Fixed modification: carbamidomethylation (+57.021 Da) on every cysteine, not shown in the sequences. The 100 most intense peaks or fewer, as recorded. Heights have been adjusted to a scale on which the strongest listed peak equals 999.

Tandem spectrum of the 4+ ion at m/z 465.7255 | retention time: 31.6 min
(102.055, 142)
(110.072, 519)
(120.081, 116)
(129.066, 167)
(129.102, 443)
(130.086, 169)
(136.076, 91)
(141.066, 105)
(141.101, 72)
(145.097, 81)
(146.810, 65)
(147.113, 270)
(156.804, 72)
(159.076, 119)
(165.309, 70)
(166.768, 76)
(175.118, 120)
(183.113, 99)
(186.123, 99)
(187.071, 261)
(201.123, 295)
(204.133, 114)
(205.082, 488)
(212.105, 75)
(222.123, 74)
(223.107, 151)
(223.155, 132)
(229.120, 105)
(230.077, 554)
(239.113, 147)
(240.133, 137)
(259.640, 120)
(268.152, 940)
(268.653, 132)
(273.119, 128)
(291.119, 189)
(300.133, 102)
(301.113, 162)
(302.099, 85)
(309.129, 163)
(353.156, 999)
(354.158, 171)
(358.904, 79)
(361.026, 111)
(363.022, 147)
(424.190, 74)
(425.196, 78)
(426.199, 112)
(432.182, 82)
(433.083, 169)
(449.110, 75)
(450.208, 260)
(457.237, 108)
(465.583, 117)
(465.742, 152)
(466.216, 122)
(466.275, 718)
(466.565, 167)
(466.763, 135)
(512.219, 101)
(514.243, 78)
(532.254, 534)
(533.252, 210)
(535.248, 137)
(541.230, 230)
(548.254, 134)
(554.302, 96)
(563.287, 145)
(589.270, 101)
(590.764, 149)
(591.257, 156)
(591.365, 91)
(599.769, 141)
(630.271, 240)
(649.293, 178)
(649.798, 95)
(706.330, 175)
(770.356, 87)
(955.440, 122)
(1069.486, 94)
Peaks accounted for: 102.055 imm. E, 110.072 imm. H, 129.102 y1-18, 130.086 y1-17, 147.113 y1, 239.113 b2, 301.113 internal-ENG, 353.156 b3, 354.158 b3 M+1, 424.190 internal-GQTH, 450.208 b4, 514.243 y4-18, 532.254 y4, 535.248 y9^2+, 563.287 b5, 590.764 y10-18^2+, 591.257 y10-17^2+, 599.769 y10^2+, 649.293 y11^2+, 649.798 y11^2+ M+1, 770.356 y6, 955.440 y8, 1069.486 y9
Sequences that fit:
#1 HTNPIVENGQTHPCQK - confident
PTMs: only the fixed ones | Molecular formula: C77H122N26O26S | Calculated mass: 1858.8744 Da | Bond coverage: 10 of 15 | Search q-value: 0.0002 | Protein's organism: Mus musculus | Observed mass: 1858.873 Da | Order taken from the database: H1-T2, G9-Q10, T11-H12, P13-Q15

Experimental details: Source species: Mus musculus. The sample: strain: E14 mouse embryonic stem cells; material: cell lysate; genotype: stable expression of human PADI4; extract: cyclic peptide pull-down. Digested with trypsin. The fragmentation method was HCD, and the measurements were made on Q Exactive.